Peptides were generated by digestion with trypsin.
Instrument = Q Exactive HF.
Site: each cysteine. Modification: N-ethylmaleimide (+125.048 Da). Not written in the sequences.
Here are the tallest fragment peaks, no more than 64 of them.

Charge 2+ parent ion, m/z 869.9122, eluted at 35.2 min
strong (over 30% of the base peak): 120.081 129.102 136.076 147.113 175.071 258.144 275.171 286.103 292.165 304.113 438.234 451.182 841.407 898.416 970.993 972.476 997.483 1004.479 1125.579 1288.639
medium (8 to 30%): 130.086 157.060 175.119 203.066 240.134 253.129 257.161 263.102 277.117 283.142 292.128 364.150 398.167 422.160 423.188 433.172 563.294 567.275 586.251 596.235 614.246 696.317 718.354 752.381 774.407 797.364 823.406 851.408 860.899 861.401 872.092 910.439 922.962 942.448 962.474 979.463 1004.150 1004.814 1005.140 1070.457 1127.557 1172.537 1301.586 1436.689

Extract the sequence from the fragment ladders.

Since the precursor at m/z 869.9122 has charge 2+, its neutral mass is 1737.810 Da.

y-ion ladder, read starting at the C-terminus, from H2O plus a proton (19.018):
y1 147.113: +128.095 = K
y2 275.171: +128.058 = Q
y3 438.234: +163.063 = Y
y4 567.275: +129.041 = E
y5 696.317: +129.042 = E
y6 797.364: +101.047 = T
y7 898.416: +101.052 = T
y8 997.483: +99.067 = V
y9 1125.579: +128.096 = K
y10 1288.639: +163.060 = Y
The gap from the last y ion to the whole peptide (MH+) is 450.18, which corresponds to a gap, left open

We read the b series from the N-terminus, starting from a proton (1.007):
b2 175.071: +174.064 = maybe S + S
b3 304.113: +129.042 = E
b4 451.182: +147.069 = F
b5 614.246: +163.064 = Y
b7 841.407: +227.161 = a gap that fits K + V (order open)
b8 942.448: +101.041 = T
b10 1172.537: +230.089 = a gap that fits E + T, or M + V (order open)
b11 1301.586: +129.049 = E
From the last b ion to the whole peptide (MH+ - H2O): 419.22 = a gap, left open

Putting the steps together: <gap 174.064>EFYKVTTEEYQK. This is not a full sequence.

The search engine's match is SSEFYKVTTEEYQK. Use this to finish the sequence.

Gap 174.064 -> SS (174.064)
Peptide mass: 1737.810 Da (calculated).

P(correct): 0.99
Ions assigned:
ion	m/z
y1 +K	147.113
y2 +Q	275.171
y3 +Y	438.234
y4 +E	567.275
y5 +E	696.317
y6 +T	797.364
y7 +T	898.416
y8 +V	997.483
y9 +K	1125.579
y9++	563.294
y10 +Y	1288.639
y11++ +F	718.354
b2 +SS	175.071
b3 +E	304.113
b4 +F	451.182
b5 +Y	614.246
b7 +KV	841.407
b8 +T	942.448
b10 +TE	1172.537
b11 +E	1301.586
y1-H2O	129.102
y1-NH3	130.086
y2-H2O	257.161
y2-NH3	258.144
y8-H2O	979.463
b2-H2O	157.060
b3-H2O	286.103
b4-H2O	433.172
b5-H2O	596.235
b7-H2O	823.406
a4	423.188
a5	586.251
precursor-H2O++	860.899
precursor-NH3++	861.401
int. EF	277.117
int. YQ	292.128
int. YK	292.165
int. SEF	364.150
immonium F	120.081
immonium Y	136.076